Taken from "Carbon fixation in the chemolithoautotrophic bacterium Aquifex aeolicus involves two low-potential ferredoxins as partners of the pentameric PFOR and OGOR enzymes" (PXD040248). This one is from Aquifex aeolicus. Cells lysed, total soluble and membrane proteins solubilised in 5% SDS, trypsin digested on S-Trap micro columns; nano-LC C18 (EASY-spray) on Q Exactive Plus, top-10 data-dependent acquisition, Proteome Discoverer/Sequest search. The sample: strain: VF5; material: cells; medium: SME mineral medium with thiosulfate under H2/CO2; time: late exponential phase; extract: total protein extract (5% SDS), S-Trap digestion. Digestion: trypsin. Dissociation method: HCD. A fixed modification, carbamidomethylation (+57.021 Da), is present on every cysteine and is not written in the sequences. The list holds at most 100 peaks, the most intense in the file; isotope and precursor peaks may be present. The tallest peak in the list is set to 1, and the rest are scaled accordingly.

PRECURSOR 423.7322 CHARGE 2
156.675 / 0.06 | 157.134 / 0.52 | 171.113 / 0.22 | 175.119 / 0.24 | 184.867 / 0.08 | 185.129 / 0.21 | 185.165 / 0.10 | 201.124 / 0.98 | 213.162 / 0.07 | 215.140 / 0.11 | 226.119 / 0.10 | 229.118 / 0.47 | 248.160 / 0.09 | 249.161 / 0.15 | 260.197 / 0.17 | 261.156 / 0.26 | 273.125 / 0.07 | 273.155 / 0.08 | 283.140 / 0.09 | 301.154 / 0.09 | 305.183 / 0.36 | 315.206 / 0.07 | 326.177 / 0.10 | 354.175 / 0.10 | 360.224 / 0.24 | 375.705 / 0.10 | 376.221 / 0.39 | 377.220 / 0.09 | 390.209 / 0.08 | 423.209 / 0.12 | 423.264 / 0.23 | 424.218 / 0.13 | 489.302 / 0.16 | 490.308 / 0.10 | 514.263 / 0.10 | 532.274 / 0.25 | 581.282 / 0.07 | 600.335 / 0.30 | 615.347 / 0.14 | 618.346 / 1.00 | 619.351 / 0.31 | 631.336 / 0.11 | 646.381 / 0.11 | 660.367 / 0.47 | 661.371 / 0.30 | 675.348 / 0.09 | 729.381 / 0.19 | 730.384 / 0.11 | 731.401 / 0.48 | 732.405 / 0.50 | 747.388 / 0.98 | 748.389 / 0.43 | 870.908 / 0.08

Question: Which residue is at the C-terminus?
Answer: That is lysine (K).

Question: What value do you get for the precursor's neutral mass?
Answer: 845.450 Da, found by subtracting 1.00728 from the m/z and multiplying the difference by 2.

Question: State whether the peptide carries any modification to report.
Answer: Nope.

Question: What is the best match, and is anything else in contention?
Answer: {"VEELAGTK": 0.99}

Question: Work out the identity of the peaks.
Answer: [(248.160, "y2"), (305.183, "y3"), (376.221, "y4"), (489.302, "y5"), (618.346, "y6"), (747.388, "y7"), (229.118, "b2"), (600.335, "y6-H2O"), (729.381, "y7-H2O"), (201.124, "a2"), (157.134, "internal LA-CO"), (185.129, "internal LA"), (377.220, "y4 M+1"), (490.308, "y5 M+1"), (619.351, "y6 M+1"), (730.384, "y7-H2O M+1"), (748.389, "y7 M+1")]

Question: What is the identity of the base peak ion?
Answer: m/z 618.346 represents y6, namely the last 6 residues (ELAGTK), charge 1+.

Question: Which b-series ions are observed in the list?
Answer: b2.

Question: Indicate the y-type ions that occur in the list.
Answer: y2, y3, y4, y5, y6 and y7.

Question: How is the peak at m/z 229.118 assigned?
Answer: The signal at m/z 229.118 corresponds to b2, namely the first 2 residues (VE), charge 1+.